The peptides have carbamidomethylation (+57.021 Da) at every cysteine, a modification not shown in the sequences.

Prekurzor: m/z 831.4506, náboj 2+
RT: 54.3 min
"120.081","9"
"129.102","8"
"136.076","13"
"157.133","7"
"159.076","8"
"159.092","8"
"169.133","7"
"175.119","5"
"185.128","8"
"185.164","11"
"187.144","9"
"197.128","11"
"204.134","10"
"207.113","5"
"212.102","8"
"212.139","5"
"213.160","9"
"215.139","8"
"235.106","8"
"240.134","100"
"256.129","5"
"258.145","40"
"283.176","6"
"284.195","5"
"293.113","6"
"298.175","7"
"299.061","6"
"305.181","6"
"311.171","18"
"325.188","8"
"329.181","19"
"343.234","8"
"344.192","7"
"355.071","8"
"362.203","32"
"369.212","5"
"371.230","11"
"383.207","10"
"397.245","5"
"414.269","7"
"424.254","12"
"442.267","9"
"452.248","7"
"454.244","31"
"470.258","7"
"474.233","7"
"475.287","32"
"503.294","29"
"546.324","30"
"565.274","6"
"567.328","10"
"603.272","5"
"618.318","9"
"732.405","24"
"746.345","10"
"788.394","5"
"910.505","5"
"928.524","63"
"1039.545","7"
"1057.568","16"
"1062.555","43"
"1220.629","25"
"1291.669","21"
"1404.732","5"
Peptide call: GTVIAYEPVWAIGTGK - confident, 99%
Modifications: none
Theoretical neutral mass: 1660.8825 Da
Matched intensity: 73%
Bond coverage: 12 of 15
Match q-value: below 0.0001
Observed mass: 1660.887 Da
Explained peaks:
  204.134 y2
  305.181 y3
  362.203 y4
  475.287 y5
  546.324 y6
  732.405 y7
  928.524 y9
  1057.568 y10
  1220.629 y11
  1291.669 y12
  159.076 b2
  258.145 b3
  371.230 b4
  442.267 b5
  129.102 y1-H2O
  344.192 y4-H2O
  910.505 y9-H2O
  1039.545 y10-H2O
  240.134 b3-H2O
  424.254 b5-H2O
  343.234 a4
  414.269 a5
  157.133 internal IA-CO
  169.133 internal PV-CO
  185.128 internal IA
  185.164 internal VI-CO
  197.128 internal PV
  207.113 internal AY-CO
  213.160 internal VI
  235.106 internal AY
  284.195 internal VIA
  293.113 internal YE
  329.181 internal IGTG
  383.207 internal PVW
  454.244 internal PVWA
  567.328 internal PVWAI
  136.076 imm. Y
  159.092 imm. W

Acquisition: Digested with trypsin. The measurements used Q Exactive as the mass spectrometer and HCD for fragmentation.